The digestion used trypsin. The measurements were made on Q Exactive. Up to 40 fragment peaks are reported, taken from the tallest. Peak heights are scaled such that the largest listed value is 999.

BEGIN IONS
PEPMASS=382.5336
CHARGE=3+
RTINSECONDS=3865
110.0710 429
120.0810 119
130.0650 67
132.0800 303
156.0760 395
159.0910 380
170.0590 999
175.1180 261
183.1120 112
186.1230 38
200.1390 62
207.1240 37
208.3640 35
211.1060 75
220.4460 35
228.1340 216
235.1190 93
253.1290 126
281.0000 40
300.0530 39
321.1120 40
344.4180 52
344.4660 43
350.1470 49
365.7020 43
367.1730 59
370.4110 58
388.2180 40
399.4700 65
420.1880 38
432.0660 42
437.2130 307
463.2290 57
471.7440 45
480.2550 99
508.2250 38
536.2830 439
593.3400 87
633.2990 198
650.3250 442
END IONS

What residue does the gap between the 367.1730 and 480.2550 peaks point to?
gap=113.0820; residue=leucine or isoleucine (L/I); residue mass=113.0841

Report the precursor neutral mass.
1144.579 Da, the result of (m/z minus 1.00728) times 3.

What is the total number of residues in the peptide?
It contains 9 residues.

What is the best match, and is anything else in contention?
WQTHLINPH
Confidence: firm, 99%

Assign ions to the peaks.
156.0760 (y1), 253.1290 (y2), 367.1730 (y3), 480.2550 (y4), 593.3400 (y5), 365.7020 (y6^2), 235.1190 (y2-H2O), 350.1470 (y3-NH3), 463.2290 (y4-NH3), 471.7440 (y8-NH3^2), 110.0710 (H immonium), 159.0910 (W immonium)